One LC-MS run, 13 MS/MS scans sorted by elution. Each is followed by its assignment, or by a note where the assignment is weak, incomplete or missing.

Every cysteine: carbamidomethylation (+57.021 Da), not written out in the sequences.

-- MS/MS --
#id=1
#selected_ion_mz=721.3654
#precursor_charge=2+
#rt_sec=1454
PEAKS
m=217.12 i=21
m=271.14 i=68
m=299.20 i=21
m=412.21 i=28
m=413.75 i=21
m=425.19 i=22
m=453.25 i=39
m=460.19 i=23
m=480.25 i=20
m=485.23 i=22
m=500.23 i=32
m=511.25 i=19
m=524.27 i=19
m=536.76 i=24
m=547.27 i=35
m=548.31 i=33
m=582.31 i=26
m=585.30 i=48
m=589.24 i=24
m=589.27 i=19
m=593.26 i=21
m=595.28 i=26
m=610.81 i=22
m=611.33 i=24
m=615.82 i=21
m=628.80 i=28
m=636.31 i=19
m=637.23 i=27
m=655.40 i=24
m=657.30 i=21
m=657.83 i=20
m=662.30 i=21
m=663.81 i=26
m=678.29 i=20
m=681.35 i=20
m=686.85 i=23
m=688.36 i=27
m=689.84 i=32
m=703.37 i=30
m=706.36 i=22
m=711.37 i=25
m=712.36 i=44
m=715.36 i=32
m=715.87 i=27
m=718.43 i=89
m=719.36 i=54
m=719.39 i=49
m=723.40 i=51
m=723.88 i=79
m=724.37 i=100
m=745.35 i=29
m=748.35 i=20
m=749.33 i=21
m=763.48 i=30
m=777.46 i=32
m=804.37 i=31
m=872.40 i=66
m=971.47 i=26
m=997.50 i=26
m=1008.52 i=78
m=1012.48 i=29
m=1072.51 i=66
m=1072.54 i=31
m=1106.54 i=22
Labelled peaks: 271.14 [b(3)+] | 453.25 [b(5)-H2O+] | 485.23 [b(9)++] | 536.76 [y(10)++] | 712.36 [precursor-H2O++] | 872.40 [y(8)+] | 971.47 [y(9)+] | 1008.52 [y(10)-CH4SO+] | 1072.51 [y(10)+]
Peptide call: GNVVTVM(+15.99)DHGAGLR
Confidence in the match: 0.90
PTMs: oxidation on M7
Monoisotopic mass: 1440.7143 Da
Precursor neutral mass: 1440.716 Da

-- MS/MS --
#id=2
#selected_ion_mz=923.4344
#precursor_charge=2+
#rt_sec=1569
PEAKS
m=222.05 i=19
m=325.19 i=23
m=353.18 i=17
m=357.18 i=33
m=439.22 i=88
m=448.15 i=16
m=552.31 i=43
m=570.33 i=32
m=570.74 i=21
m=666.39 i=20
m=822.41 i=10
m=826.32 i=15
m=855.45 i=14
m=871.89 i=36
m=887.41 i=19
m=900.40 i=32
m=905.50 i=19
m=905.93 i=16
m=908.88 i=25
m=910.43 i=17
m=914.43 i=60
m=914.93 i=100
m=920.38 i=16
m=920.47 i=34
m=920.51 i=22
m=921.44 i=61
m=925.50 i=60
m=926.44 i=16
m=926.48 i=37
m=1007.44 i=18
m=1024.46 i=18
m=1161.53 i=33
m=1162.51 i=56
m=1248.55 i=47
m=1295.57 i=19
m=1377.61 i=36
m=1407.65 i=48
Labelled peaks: 357.18 [b(3)+] | 439.22 [y(3)+] | 552.31 [y(4)+] | 822.41 [b(7)+] | 914.43 [precursor-H2O++] | 914.93 [precursor-NH3++] | 1007.44 [y(8)-NH3+] | 1024.46 [y(8)+] | 1161.53 [y(9)+] | 1248.55 [y(10)+] | 1407.65 [b(12)+]
Peptide call: IENLQSHDNNEIYEK
Confidence in the match: 0.90
PTMs: none
Monoisotopic mass: 1844.8541 Da
Precursor neutral mass: 1844.854 Da

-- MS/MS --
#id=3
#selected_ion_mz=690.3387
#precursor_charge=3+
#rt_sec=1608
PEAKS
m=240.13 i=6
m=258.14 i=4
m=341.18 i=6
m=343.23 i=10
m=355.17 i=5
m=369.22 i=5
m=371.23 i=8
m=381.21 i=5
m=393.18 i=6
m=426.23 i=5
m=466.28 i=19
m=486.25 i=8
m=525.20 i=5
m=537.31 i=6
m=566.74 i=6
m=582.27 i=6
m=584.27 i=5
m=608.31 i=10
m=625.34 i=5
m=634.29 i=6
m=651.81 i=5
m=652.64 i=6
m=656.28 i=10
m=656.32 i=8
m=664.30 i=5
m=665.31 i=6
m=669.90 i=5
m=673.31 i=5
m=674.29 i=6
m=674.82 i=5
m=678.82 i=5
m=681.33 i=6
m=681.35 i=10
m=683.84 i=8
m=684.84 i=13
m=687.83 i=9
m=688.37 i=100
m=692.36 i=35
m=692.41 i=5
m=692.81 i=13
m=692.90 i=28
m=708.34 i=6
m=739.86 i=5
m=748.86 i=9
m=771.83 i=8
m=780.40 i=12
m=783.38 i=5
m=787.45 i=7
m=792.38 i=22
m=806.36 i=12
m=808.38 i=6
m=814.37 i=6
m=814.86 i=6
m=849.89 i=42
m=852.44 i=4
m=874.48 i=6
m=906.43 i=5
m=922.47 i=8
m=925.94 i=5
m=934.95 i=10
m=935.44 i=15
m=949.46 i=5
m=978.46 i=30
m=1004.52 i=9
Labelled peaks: 240.13 [b(3)-H2O+] | 258.14 [b(3)+] | 343.23 [a(4)+] | 369.22 [y(3)+] | 371.23 [b(4)+] | 466.28 [y(4)+] | 486.25 [b(5)+] | 537.31 [y(5)+] | 652.64 [y(19)+++] | 684.84 [y(13)++] | 739.86 [y(14)-H2O++] | 748.86 [y(14)++] | 783.38 [y(15)-H2O++] | 792.38 [y(15)++] | 849.89 [y(16)++] | 906.43 [y(17)++] | 925.94 [y(18)-H2O++] | 934.95 [y(18)++] | 978.46 [y(19)++]
Peptide call: ISGLDSQTYQTGHGSAPPPR
Confidence in the match: 0.99
PTMs: none
Monoisotopic mass: 2067.9974 Da
Precursor neutral mass: 2067.994 Da

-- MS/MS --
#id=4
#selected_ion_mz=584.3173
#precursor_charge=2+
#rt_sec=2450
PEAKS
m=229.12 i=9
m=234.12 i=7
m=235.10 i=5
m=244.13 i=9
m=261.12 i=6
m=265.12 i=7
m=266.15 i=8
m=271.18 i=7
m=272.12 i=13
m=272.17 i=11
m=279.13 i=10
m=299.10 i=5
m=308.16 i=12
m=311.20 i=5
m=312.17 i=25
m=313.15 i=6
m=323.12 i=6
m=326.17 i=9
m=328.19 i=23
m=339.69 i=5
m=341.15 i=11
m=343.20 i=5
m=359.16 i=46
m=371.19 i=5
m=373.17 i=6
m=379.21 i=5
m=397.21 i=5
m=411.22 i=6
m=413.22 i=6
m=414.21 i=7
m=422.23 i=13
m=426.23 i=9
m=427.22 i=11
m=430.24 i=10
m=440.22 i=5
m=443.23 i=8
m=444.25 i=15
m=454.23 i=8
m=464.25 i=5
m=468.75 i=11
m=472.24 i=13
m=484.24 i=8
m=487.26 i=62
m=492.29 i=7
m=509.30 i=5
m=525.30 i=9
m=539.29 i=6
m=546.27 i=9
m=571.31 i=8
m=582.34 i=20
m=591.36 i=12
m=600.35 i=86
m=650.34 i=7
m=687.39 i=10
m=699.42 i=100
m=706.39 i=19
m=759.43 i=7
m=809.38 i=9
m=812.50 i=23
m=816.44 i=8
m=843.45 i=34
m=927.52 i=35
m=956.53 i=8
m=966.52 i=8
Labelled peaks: 308.16 [b(3)-NH3+] | 379.21 [y(3)+] | 413.22 [y(7)-H2O++] | 422.23 [y(7)++] | 492.29 [y(4)+] | 591.36 [y(5)+] | 706.39 [y(6)+] | 843.45 [y(7)+] | 956.53 [y(8)+]
Peptide call: NPIHDVLGFR
Confidence in the match: 0.90
PTMs: none
Monoisotopic mass: 1166.6196 Da
Precursor neutral mass: 1166.620 Da

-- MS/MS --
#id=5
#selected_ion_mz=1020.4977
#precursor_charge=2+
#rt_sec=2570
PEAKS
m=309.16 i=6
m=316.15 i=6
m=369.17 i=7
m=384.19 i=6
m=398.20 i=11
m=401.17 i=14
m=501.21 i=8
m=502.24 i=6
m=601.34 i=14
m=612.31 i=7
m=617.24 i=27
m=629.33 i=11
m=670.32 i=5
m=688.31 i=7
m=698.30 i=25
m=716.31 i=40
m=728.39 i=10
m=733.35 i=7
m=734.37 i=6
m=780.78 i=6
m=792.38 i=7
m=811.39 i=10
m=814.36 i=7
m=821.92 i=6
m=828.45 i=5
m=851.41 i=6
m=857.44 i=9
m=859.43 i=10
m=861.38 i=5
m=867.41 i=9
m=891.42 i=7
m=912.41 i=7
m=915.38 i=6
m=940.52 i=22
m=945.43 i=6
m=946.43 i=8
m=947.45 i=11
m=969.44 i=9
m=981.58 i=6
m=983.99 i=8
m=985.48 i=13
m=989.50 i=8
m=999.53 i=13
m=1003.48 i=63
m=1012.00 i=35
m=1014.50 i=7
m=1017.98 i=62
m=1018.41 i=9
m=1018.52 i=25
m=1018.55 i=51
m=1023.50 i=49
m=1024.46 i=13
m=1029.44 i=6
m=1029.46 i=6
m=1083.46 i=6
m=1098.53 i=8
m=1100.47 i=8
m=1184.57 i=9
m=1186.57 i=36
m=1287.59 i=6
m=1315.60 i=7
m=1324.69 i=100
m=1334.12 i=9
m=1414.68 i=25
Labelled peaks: 369.17 [b(4)-H2O+] | 401.17 [int(PSTD)] | 601.34 [y(5)+] | 617.24 [b(6)+] | 698.30 [b(7)-H2O+] | 716.31 [b(7)+] | 940.52 [y(8)+] | 947.45 [b(18)++] | 1012.00 [precursor-NH3++] | 1029.44 [b(10)+] | 1100.47 [b(11)+] | 1324.69 [y(12)+]
Peptide call: TPSTDDVPESAPLEGHFLK
Confidence in the match: 0.90
PTMs: none
Monoisotopic mass: 2038.9848 Da
Precursor neutral mass: 2038.981 Da

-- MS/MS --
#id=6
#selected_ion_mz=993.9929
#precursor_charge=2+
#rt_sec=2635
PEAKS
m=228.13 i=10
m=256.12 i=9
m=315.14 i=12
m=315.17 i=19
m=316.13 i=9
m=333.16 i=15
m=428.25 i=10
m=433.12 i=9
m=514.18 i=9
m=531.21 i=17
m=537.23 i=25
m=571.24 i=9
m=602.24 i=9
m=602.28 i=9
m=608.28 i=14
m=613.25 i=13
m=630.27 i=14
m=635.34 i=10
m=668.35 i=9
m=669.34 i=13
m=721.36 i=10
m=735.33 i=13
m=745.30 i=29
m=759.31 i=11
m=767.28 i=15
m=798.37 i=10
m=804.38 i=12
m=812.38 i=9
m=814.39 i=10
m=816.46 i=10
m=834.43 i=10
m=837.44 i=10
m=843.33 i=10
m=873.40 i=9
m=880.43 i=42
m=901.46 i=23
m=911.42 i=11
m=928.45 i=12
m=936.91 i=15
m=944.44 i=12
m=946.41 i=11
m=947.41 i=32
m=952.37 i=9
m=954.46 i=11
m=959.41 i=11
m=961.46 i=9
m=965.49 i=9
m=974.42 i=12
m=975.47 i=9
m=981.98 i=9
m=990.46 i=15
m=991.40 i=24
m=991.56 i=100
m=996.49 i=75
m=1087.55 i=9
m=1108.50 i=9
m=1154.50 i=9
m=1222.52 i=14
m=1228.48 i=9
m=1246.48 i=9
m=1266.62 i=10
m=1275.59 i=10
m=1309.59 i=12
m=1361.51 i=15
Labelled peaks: 228.13 [b(2)+] | 537.23 [y(5)+] | 608.28 [y(6)+] | 721.36 [y(7)+] | 798.37 [b(7)+] | 834.43 [y(8)+] | 880.43 [y(16)++] | 928.45 [y(17)-H2O++] | 1266.62 [b(11)+]
Peptide call: LNPDDDKQNILLAGMSDK
Confidence in the match: 0.90
PTMs: none
Monoisotopic mass: 1985.9728 Da
Precursor neutral mass: 1985.971 Da

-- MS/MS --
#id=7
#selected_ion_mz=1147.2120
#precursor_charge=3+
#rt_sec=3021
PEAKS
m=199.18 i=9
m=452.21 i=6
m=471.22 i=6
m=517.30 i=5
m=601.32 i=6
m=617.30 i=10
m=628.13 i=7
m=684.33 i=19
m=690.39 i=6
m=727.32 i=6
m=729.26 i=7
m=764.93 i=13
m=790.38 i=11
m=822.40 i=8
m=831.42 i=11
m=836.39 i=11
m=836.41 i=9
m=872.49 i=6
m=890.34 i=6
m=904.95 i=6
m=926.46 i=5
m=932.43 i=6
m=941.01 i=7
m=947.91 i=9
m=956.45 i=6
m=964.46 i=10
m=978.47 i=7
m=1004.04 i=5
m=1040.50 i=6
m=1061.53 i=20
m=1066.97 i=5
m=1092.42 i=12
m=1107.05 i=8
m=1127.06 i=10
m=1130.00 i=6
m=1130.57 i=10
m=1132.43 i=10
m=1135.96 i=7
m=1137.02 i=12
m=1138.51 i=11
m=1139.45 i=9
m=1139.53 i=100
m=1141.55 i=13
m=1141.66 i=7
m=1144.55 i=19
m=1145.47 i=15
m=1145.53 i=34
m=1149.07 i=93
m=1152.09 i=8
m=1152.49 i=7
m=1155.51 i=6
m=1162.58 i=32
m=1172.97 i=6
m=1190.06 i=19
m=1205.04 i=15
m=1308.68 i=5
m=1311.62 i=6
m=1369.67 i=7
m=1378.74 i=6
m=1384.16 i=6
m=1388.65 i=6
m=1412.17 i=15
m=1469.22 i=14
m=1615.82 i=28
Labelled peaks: 1061.53 [b(11)+] | 1139.53 [y(21)++] | 1141.55 [precursor-NH3+++] | 1162.58 [b(12)+] | 1190.06 [y(22)++] | 1384.16 [y(25)++] | 1469.22 [y(27)++]
Peptide call: DGSGSVLGFQLTPPGDQQTVSTSTGEITHHEEK
Confidence in the match: 0.60
Precursor neutral mass: 3438.614 Da

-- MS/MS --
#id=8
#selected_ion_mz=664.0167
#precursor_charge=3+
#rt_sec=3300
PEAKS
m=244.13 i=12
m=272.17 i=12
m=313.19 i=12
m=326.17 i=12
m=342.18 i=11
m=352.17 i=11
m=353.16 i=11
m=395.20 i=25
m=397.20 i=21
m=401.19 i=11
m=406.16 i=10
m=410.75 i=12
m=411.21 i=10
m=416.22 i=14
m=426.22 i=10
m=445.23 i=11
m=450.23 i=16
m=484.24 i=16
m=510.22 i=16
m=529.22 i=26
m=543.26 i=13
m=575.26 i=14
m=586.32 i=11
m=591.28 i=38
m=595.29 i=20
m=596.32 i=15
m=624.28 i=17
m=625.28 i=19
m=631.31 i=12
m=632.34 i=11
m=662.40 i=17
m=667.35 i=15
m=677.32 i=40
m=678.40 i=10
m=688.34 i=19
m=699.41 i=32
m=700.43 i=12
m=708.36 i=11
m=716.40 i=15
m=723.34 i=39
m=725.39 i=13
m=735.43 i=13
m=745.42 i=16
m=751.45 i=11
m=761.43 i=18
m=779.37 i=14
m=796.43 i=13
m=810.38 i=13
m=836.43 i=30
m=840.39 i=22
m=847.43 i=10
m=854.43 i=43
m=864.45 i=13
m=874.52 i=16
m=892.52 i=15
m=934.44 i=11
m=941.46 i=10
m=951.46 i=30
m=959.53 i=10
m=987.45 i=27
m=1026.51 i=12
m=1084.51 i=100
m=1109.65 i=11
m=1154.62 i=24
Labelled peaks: 395.20 [y(3)+] | 510.22 [y(4)+] | 624.28 [y(5)+] | 678.40 [b(6)+] | 723.34 [y(6)+] | 761.43 [b(7)-H2O+] | 836.43 [y(7)+] | 874.52 [b(8)-H2O+] | 892.52 [b(8)+] | 934.44 [y(8)-NH3+] | 951.46 [y(8)+] | 1154.62 [b(10)+]
Peptide call: IVVHTQTLFDIVNDGYR
Confidence in the match: 0.99
PTMs: none
Monoisotopic mass: 1989.0320 Da
Precursor neutral mass: 1989.028 Da

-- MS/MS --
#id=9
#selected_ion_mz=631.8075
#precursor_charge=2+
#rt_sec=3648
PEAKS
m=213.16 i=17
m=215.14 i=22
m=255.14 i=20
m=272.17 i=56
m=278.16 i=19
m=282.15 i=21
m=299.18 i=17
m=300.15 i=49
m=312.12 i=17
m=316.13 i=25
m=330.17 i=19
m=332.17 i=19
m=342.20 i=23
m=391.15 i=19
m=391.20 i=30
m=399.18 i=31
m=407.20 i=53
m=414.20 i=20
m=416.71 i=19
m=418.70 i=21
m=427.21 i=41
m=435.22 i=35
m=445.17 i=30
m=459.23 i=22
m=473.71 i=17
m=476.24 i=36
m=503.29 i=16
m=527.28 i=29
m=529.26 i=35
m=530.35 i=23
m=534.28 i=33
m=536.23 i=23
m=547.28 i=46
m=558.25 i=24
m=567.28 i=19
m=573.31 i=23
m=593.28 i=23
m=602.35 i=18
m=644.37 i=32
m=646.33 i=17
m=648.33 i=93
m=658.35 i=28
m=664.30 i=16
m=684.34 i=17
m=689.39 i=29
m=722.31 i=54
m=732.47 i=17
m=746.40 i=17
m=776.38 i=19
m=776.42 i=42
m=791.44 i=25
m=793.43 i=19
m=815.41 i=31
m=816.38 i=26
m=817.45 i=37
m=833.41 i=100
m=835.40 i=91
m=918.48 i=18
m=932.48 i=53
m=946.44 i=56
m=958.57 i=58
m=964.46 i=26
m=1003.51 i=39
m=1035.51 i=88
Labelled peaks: 278.16 [y(2)+] | 282.15 [b(3)-H2O+] | 300.15 [b(3)+] | 407.20 [y(3)+] | 536.23 [y(4)+] | 722.31 [y(5)+] | 835.40 [y(6)+] | 946.44 [y(7)-NH3+]
Peptide call: DALQLWEEMK
Confidence in the match: 0.99
PTMs: none
Monoisotopic mass: 1261.6013 Da
Precursor neutral mass: 1261.600 Da

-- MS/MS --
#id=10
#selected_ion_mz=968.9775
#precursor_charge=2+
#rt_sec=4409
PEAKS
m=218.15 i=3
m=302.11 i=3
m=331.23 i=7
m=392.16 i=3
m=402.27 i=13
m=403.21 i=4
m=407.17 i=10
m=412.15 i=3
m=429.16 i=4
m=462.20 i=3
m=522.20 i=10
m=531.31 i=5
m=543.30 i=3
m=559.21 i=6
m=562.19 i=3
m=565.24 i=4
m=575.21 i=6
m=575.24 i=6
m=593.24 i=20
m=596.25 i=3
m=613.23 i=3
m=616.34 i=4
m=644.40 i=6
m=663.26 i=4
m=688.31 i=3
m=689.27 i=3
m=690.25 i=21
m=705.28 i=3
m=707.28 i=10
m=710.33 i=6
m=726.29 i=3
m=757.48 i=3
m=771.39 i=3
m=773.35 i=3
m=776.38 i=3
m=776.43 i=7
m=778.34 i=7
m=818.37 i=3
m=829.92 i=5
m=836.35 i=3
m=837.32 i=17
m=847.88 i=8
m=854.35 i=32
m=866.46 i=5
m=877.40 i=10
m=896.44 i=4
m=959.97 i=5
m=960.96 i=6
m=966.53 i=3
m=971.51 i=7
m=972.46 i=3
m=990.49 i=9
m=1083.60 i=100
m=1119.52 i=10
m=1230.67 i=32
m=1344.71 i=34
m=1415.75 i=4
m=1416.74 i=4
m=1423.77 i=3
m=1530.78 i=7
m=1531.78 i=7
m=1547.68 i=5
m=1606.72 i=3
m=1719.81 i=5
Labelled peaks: 218.15 [y(2)+] | 331.23 [y(3)+] | 402.27 [y(4)+] | 407.17 [b(3)+] | 462.20 [int(FQDA)] | 522.20 [b(4)+] | 531.31 [y(5)+] | 565.24 [a(5)+] | 593.24 [b(5)+] | 644.40 [y(6)+] | 689.27 [b(6)-H2O+] | 690.25 [b(6)-NH3+] | 707.28 [b(6)+] | 757.48 [y(7)+] | 829.92 [y(15)++] | 837.32 [b(7)-NH3+] | 854.35 [b(7)+] | 959.97 [precursor-H2O++] | 1083.60 [y(10)+] | 1230.67 [y(11)+] | 1344.71 [y(12)+] | 1415.75 [y(13)+] | 1530.78 [y(14)+] | 1531.78 [y(14)+ M+1] | 1606.72 [b(14)+] | 1719.81 [b(15)+]
Peptide call: MFQDANFPDNILEAIAK
Confidence in the match: 0.99
PTMs: none
Monoisotopic mass: 1935.9400 Da
Precursor neutral mass: 1935.940 Da

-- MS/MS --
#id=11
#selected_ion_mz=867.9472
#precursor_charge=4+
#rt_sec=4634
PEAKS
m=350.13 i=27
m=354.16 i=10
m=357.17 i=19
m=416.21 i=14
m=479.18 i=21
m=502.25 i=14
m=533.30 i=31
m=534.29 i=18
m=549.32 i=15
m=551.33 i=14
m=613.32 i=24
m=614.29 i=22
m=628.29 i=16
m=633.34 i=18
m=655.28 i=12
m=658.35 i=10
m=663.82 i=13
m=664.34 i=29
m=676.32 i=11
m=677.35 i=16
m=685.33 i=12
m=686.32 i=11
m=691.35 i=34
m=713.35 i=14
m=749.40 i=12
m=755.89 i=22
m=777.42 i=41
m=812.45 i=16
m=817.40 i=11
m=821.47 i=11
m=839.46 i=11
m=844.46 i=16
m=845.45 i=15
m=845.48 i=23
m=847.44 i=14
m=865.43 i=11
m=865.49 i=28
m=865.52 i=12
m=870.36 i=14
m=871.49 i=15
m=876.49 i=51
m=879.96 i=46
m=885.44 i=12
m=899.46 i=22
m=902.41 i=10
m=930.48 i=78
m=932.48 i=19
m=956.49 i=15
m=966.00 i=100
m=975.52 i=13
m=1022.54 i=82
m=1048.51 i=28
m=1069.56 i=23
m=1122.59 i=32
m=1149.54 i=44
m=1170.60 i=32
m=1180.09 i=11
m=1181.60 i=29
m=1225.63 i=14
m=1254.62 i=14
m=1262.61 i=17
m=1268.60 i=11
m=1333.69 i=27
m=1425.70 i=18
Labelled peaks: 350.13 [int(SFD)] | 479.18 [int(SFDE)] | 533.30 [y(5)+] | 549.32 [b(6)+] | 613.32 [b(12)++] | 664.34 [b(7)+] | 713.35 [b(14)++] | 777.42 [b(8)+] | 876.49 [b(9)+] | 879.96 [y(16)++] | 930.48 [y(17)++] | 966.00 [y(18)++] | 975.52 [y(9)+] | 1022.54 [y(19)++] | 1122.59 [y(21)++] | 1180.09 [y(22)++] | 1225.63 [b(12)+] | 1425.70 [b(14)+]
Peptide call: AHAIGVDLVSFDEALATADFISLHMPLTPTTSK
Confidence in the match: 0.90
PTMs: none
Monoisotopic mass: 3467.7647 Da
Precursor neutral mass: 3467.760 Da

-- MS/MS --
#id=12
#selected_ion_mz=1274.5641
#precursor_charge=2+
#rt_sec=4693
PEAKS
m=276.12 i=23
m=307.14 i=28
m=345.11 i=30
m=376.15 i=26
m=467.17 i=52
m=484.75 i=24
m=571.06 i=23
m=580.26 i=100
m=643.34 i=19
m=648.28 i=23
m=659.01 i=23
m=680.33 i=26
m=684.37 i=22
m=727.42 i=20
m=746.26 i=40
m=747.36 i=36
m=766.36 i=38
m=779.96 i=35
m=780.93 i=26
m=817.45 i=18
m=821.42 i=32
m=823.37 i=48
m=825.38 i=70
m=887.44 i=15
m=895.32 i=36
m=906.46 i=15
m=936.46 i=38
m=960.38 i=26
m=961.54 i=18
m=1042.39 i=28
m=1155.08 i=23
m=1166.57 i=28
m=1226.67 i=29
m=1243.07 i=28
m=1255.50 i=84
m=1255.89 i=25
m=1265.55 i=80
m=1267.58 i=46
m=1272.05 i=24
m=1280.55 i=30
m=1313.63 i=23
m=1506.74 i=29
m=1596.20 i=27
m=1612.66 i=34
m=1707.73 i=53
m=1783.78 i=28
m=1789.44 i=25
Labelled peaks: 307.14 [y(2)+] | 376.15 [b(3)+] | 467.17 [y(3)+] | 580.26 [y(4)+] | 746.26 [b(7)-H2O+] | 766.36 [y(6)+] | 823.37 [y(7)+] | 895.32 [b(8)+] | 936.46 [y(8)+] | 1042.39 [b(9)+] | 1255.50 [b(11)+] | 1265.55 [precursor-H2O++] | 1506.74 [y(13)+] | 1612.66 [b(14)+] | 1707.73 [b(15)-H2O+]
Peptide call: (+42.01)-SVM(+15.99)DESGMFNVQQTIGSVLCCK
Confidence in the match: 0.90
PTMs: acetylation on the N-terminus and oxidation on M3
Monoisotopic mass: 2547.1114 Da
Precursor neutral mass: 2547.114 Da

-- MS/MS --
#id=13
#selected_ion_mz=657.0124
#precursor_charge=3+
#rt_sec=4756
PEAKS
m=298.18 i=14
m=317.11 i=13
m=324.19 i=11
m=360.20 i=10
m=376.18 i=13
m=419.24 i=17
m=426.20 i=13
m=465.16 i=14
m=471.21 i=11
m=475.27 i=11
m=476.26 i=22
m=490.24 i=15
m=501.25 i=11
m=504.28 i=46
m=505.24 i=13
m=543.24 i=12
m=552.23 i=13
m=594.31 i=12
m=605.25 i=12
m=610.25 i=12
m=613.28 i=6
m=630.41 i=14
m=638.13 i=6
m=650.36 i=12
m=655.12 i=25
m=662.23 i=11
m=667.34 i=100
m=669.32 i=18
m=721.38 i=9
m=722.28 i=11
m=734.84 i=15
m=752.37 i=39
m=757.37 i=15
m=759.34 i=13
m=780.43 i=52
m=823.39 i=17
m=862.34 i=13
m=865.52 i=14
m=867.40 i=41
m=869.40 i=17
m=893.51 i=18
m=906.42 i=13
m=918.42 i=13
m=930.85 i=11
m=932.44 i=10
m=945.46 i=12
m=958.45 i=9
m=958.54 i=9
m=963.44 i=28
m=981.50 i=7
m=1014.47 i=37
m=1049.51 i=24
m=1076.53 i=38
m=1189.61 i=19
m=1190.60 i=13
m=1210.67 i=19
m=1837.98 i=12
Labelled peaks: 504.28 [y(4)+] | 667.34 [y(5)+] | 780.43 [y(6)+] | 893.51 [y(7)+] | 906.42 [b(8)+] | 963.44 [b(9)+] | 1076.53 [b(10)+] | 1189.61 [b(11)+] | 1210.67 [y(10)+]
Peptide call: DKDAETVFGLLIYSLER
Confidence in the match: 0.90
PTMs: none
Monoisotopic mass: 1968.0204 Da
Precursor neutral mass: 1968.015 Da

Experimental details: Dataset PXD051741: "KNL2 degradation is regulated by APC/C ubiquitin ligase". The analysed material came from Arabidopsis thaliana. Recorded for this sample: extract: IgG bead affinity purification, in-gel tryptic digest. The protease here was trypsin. Source instrument: maXis.